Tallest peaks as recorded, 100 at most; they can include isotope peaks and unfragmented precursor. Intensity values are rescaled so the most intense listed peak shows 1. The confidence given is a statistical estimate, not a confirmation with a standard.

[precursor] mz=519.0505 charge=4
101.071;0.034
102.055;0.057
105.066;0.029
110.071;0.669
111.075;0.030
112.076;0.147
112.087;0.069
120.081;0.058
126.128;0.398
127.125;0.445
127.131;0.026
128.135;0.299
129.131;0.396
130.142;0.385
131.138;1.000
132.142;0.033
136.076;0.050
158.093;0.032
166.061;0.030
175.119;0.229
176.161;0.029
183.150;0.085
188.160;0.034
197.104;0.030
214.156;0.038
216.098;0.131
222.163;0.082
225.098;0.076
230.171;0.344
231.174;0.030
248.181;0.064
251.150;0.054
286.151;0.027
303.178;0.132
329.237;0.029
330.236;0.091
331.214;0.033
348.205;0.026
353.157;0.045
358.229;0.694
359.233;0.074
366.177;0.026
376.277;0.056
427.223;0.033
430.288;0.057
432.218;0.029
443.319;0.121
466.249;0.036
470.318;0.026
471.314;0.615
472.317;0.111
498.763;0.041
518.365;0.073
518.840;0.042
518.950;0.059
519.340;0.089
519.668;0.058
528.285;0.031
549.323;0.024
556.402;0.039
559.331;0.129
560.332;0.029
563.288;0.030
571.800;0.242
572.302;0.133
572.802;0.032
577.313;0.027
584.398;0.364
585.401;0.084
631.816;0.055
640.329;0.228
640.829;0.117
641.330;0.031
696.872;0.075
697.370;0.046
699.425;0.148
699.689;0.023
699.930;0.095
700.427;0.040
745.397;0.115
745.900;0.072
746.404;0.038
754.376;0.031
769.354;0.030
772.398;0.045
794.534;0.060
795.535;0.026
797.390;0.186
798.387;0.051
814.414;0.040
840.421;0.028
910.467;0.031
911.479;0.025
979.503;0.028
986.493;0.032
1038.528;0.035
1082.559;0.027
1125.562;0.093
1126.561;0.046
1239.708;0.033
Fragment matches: 175.119 = y1 +R; 303.178 = y2 +Q; 432.218 = y3 +E; 814.414 = y6 +PRE; 528.285 = y8(2+) +QI; 571.800 = y9(2+) +S; 640.329 = y10(2+) +H; 427.223 = y10(3+); 696.872 = y11(2+) +L; 745.397 = y12(2+) +P; 358.229 = b1 +(+229.16)-Q; 471.314 = b2 +I; 584.398 = b3 +L; 794.534 = b5 +PL; 158.093 = y1-NH3; 286.151 = y2-NH3; 797.390 = y6-NH3; 910.467 = y7-NH3; 1038.528 = y8-NH3; 1125.562 = y9-NH3; 563.288 = y9-NH3(2+); 631.816 = y10-NH3(2+); 330.236 = a1; 443.319 = a2; 556.402 = a3; 197.104 = internal HS-CO; 216.098 = internal SQ; 225.098 = internal HS; 251.150 = internal LH; 348.205 = internal PLH; 353.157 = internal HSQ; 101.071 = imm Q; 102.055 = imm E; 110.071 = imm H; 112.087 = imm R-NH3; 230.171 = cleaved tag; 126.128 = reporter; 127.125 = reporter; 127.131 = reporter; 128.135 = reporter; 129.131 = reporter; 130.142 = reporter; 131.138 = reporter; 111.075 = imm H+i; 132.142 = reporter+i; 231.174 = cleaved tag+i; 359.233 = b1+i; 472.317 = b2+i; 572.302 = y9(2+)+i; 572.802 = y9(2+)+2i; 585.401 = b3+i; 640.829 = y10(2+)+i; 641.330 = y10(2+)+2i; 697.370 = y11(2+)+i; 745.900 = y12(2+)+i; 746.404 = y12(2+)+2i; 795.535 = b5+i; 798.387 = y6-NH3+i; 1126.561 = y9-NH3+i
Best match: (+229.16)-QILPLHSQIPREEQR - firm
Formula: C88[13C]4H154N27[15N]O26
Monoisotopic mass: 2072.1694 Da
Backbone bonds with an ion: 11 of 14
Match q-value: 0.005
From protein: ATP-dependent RNA helicase A (Dhx9, O70133)
Taxon: Mus musculus
Cleavage: one end was not made by the enzyme
Order taken from the database: Q8-I9, P10-E12

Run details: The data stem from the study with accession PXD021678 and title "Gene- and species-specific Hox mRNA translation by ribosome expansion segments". This sample is of Mus musculus origin. Experimental condition: strain: C3H/10T1/2; material: cell lysate; extract: 4xS1m aptamer RNA pulldown, RNase A eluate. The digestion used trypsin. Peptides were fragmented with HCD and the spectra were recorded on LTQ Orbitrap Elite.